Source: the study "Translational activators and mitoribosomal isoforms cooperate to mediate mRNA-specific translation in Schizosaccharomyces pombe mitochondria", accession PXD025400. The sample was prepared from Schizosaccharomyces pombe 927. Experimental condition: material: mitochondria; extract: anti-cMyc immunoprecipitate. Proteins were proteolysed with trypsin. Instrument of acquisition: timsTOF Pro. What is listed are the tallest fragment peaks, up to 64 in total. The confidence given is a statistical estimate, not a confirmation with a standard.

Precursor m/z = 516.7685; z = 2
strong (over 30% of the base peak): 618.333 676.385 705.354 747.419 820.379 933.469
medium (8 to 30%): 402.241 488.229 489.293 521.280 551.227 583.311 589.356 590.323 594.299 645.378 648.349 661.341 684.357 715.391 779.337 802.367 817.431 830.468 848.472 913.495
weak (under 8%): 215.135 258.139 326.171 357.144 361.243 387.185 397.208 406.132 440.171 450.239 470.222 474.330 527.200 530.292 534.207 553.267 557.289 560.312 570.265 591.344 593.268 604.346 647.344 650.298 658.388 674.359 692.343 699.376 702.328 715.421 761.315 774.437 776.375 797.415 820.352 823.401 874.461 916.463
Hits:
1. VLDDTSIGGR (confidence 99%)
Mods: none
Formula: C42H73N13O17
Calculated mass: 1031.5247 Da
Matched intensity: 31%
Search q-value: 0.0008
Protein match: 3-isopropylmalate dehydrogenase (leu1, P18869)
Position in protein: 334-343
Order not fixed by the main ion series: T5-S6, I7-R10
Marked peaks:
| m/z | ion |
|---|---|
| 402.241 | y4 |
| 590.323 | y6 |
| 705.354 | y7 |
| 820.379 | y8 |
| 933.469 | y9 |
| 802.367 | y8-H2O |